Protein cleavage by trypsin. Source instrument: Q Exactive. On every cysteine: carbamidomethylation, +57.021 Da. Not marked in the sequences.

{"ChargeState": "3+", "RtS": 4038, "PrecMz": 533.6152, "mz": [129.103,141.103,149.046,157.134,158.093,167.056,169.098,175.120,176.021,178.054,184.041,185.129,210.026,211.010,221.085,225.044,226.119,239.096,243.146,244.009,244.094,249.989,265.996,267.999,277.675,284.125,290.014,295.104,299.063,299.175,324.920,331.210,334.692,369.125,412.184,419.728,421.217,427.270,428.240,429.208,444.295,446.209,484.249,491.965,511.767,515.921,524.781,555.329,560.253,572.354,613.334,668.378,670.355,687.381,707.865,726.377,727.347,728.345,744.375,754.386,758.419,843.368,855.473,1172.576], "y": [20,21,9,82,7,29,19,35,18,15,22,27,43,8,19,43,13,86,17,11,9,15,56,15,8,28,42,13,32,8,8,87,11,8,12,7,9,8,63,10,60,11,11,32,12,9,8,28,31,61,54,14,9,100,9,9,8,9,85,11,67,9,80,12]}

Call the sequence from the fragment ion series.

From precursor m/z 533.6152 and charge 3+, the neutral mass comes to 1597.824 Da.

The y ladder begins at 19.018 (water plus a proton) and is read from the C-terminus:
y1 175.120: +156.102 = R
y(n) 331.210: +156.090 = a gap (could be R, or G + V, in either order)
y(n) 444.295: +113.085 = L/I
y(n) 572.354: +128.059 = Q
y(n) 687.381: +115.027 = D
y(n) 758.419: +71.038 = A
y(n) 855.473: +97.054 = P
y(n) 1172.576: +317.103 = a gap (could be M + W, in either order)
Going from the last y ion to the whole peptide (MH+): 426.26 = a gap, not read here

b ions, from the N-terminus, starting at a proton (1.007):
b2 185.129: +184.122 = a gap (could be A + L/I, in either order)
b3 299.175: +114.046 = N
b4 427.270: +128.095 = K
b(n) 613.334: +186.064 = a gap (could be W, or A + D, or E + G, in either order)
b(n) 744.375: +131.041 = M

These steps get as far as <184.122>NK<186.064>MPADQL<156.090>R, leaving the gaps open. Any L could be I.

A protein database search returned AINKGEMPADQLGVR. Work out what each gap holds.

Gap 184.122 -> AI (184.121)
Gap 186.064 -> GE (186.064)
Gap 156.090 -> GV (156.090)
The whole peptide comes to 1597.825 Da, against 1597.824 measured.

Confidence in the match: 0.99
Fragment annotation: y(1) at 175.12 | y(3) at 331.21 | y(4) at 444.30 | y(5) at 572.35 | y(6) at 687.38 | y(7) at 758.42 | y(8) at 855.47 | y(8)++ at 428.24 | y(11) at 1172.58 | y(13)++ at 707.87 | b(2) at 185.13 | b(3) at 299.18 | b(4) at 427.27 | b(6) at 613.33 | b(7) at 744.38 | b(8)++ at 421.22 | y(1)-NH3 at 158.09 | y(5)-NH3 at 555.33 | y(6)-NH3 at 670.36 | y(8)-NH3++ at 419.73 | b(7)-NH3 at 727.35 | a(2) at 157.13 | internal PA-CO at 141.10 | internal PA at 169.10 | internal NK at 243.15 | internal DQ at 244.09 | internal PAD at 284.13 | internal PADQ at 412.18 | internal NKGE at 429.21 | internal KGEM at 446.21